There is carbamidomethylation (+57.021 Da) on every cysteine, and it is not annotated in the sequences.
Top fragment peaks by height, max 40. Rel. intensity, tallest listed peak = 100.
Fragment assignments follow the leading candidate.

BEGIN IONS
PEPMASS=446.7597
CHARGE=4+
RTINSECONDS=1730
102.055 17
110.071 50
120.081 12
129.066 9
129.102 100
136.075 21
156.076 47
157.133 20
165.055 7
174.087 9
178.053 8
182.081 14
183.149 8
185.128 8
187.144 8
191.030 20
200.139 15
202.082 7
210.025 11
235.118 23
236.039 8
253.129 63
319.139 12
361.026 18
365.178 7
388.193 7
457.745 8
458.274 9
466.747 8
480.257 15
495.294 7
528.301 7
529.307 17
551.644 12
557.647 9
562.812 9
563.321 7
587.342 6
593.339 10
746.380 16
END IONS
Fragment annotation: 156.076 -> y1; 253.129 -> y2; 480.257 -> y4; 593.339 -> y5; 466.747 -> y8^2; 557.647 -> y15^3; 185.128 -> b2; 495.294 -> b9^2; 235.118 -> y2-18; 457.745 -> y8-18^2; 562.812 -> y10-18^2; 587.342 -> b11-18^2; 157.133 -> a2; 458.274 -> internal KNSK; 110.071 -> imm(H)
Leading candidate: LAKNSKPIHTTILNPH
Chance of being right: 0.99
Modifications: none | Error: -0.4 ppm | Explained intensity: 44% | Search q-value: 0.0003 | Protein match: Calcium/calmodulin-dependent protein kinase type II subunit beta (CAMK2B, Q13554) | Species: Homo sapiens | Observed mass: 1783.010 Da | Peptide ends: one end was not made by the enzyme

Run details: Sample organism: Homo sapiens. Sample conditions: material: prefrontal cortex, sarkosyl-insoluble filament extract; clinical group: FTLD-TDP type C; extract: sarkosyl-insoluble, chymotrypsin digest; fraction: 1. Proteins were proteolysed with chymotrypsin. Mass spectrometer Q Exactive Plus, fragmentation HCD.